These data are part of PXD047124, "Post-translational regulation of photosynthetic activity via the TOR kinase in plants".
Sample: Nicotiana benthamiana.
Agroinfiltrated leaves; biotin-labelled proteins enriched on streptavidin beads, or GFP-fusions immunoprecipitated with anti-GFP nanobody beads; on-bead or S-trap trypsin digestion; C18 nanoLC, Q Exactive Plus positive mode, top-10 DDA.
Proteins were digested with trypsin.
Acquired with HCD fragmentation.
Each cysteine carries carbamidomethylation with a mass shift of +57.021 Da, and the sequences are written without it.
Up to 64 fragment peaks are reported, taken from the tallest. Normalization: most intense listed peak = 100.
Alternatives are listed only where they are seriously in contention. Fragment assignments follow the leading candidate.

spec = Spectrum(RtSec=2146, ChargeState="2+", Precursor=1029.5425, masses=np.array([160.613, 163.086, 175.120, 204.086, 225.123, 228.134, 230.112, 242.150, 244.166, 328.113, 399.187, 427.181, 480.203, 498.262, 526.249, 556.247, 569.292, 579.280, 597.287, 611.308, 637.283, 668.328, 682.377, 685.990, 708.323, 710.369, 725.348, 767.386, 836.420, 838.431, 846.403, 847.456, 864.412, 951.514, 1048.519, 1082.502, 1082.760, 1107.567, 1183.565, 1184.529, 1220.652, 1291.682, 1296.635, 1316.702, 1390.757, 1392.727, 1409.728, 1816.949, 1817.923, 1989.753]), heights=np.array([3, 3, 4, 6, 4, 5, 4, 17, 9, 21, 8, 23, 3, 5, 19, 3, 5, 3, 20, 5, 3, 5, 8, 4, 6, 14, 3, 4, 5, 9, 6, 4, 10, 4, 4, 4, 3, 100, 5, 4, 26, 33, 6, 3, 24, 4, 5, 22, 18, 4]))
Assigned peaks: y_2 at 244.166 | y_9 at 847.456 | y_11 at 1107.567 | y_12 at 1220.652 | y_13 at 1291.682 | y_14 at 1390.757 | b_2 at 242.150 | b_6 at 668.328 | b_7 at 767.386 | b_8 at 838.431 | b_9 at 951.514 | b_2-NH3 at 225.123 | internal PDD at 328.113 | internal PDDV at 427.181 | internal PDDVV at 526.249 | internal PDDVVA at 597.287
Possible identities: {"IQPDDVVALPYSSGTTGLPK": "90%"}
PTMs: none
Formula: C92H148N22O31
Calculated monoisotopic mass: 2057.0681 Da
Share of listed intensity explained: 62%
Cleavages seen: 7 of 19
Order not shown by the fragments: I1-Q2, P3-V6, P10-Y11, S12-L18, P19-K20